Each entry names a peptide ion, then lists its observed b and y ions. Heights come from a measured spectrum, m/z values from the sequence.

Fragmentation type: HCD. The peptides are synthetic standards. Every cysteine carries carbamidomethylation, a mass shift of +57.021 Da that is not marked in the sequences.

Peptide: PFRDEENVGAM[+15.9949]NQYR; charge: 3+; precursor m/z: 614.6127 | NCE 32
175.119|13 [y1]
323.153|5 [b5++]
338.182|15 [y2]
364.163|8 [y5++]
387.674|22 [b6++]
399.682|2 [y6++]
401.230|2 [b3]
428.193|7 [y7++]
444.696|68 [b7++]
466.241|10 [y3]
477.727|6 [y8++]
494.230|11 [b8++]
516.257|6 [b4]
522.741|7 [b9++]
558.259|5 [b10++]
580.284|38 [y4]
645.299|7 [b5]
727.319|29 [y5]
774.342|31 [b6]
798.356|21 [y6]
799.355|7 [y13++]
855.378|82 [y7]
872.889|4 [y14++]
888.385|100 [b7]
954.446|4 [y8]
987.453|13 [b8]
1044.474|12 [b9]
1115.512|6 [b10]

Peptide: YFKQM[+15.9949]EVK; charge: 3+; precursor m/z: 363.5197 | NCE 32
147.113|100 [y1]
246.181|89 [y2]
284.150|8 [b4++]
311.139|3 [b2]
325.663|3 [y5++]
375.224|18 [y3]
389.710|54 [y6++]
439.234|3 [b3]
463.244|24 [y7++]
522.259|23 [y4]
567.293|4 [b4]
650.318|49 [y5]
778.413|14 [y6]

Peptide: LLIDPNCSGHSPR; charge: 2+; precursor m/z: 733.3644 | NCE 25
227.175|48 [b2]
272.172|8 [y2]
340.259|7 [b3]
359.204|10 [y3]
455.286|26 [b4]
496.263|2 [y4]
506.225|100 [y9++]
553.284|2 [y5]
563.738|59 [y10++]
620.280|70 [y11++]
640.316|6 [y6]
676.822|15 [y12++]
800.347|3 [y7]
914.390|5 [y8]
1011.443|86 [y9]
1107.525|9 [b10]
1126.469|46 [y10]
1194.557|5 [b11]
1239.553|17 [y11]

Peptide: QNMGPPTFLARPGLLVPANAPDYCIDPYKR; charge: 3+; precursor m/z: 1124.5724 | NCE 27
175.119|16 [y1]
243.109|39 [b2]
303.214|2 [y2]
374.149|27 [b3]
431.171|18 [b4]
557.771|10 [y8++]
563.330|100 [y4]
663.811|27 [y10++]
678.357|8 [y5]
699.330|6 [y11++]
740.890|4 [b14++]
756.351|6 [y12++]
797.432|12 [b15++]
840.396|71 [y14++]
846.966|22 [b16++]
889.930|10 [y15++]
895.493|2 [b17++]
951.472|4 [y7]
988.033|4 [b19++]
1023.551|8 [b20++]
1080.051|4 [y19++]
1114.535|18 [y8]
1158.102|4 [y20++]
1193.620|8 [y21++]
1213.615|8 [b11]
1229.562|4 [y9]
1250.162|6 [y22++]
1323.697|6 [y23++]
1326.615|53 [y10]
1397.652|12 [y11]
1422.747|6 [y25++]
1471.273|20 [y26++]
1499.784|16 [y27++]
1511.695|4 [y12]
1565.304|6 [y28++]
1582.732|6 [y13]
1679.785|29 [y14]
1692.925|16 [b16]

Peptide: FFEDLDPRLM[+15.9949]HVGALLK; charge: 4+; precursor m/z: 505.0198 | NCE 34
147.113|29 [y1]
260.197|17 [y2]
295.144|21 [b2]
300.708|3 [y6++]
369.237|2 [y7++]
373.281|5 [y3]
417.585|76 [y11+++]
424.187|5 [b3]
444.318|3 [y4]
493.622|2 [y13+++]
501.340|49 [y5]
531.964|2 [y14+++]
600.408|15 [y6]
624.322|3 [b16+++]
625.874|100 [y11++]
640.803|1 [b10++]
683.387|3 [y12++]
737.467|4 [y7]
739.929|5 [y13++]
767.325|5 [b6]
797.443|14 [y14++]
822.896|1 [b14++]
861.964|4 [y15++]

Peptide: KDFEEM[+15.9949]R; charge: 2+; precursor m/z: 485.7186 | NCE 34
175.119|30 [y1]
244.129|20 [b2]
322.154|24 [y2]
451.197|16 [y3]
580.240|14 [y4]
649.283|7 [b5]
727.308|57 [y5]
842.335|100 [y6]

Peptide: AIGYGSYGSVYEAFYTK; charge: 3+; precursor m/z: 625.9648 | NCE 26
147.113|8 [y1]
185.128|56 [b2]
242.150|12 [b3]
405.213|8 [b4]
461.221|32 [y7++]
549.267|12 [b6]
558.292|12 [y4]
629.329|28 [y5]
664.314|8 [y11++]
758.372|40 [y6]
769.352|8 [b8]
817.872|8 [y14++]
846.383|20 [y15++]
856.384|24 [b9]
921.435|100 [y7]
955.452|20 [b10]
1020.504|16 [y8]
1107.536|8 [y9]
1164.557|28 [y10]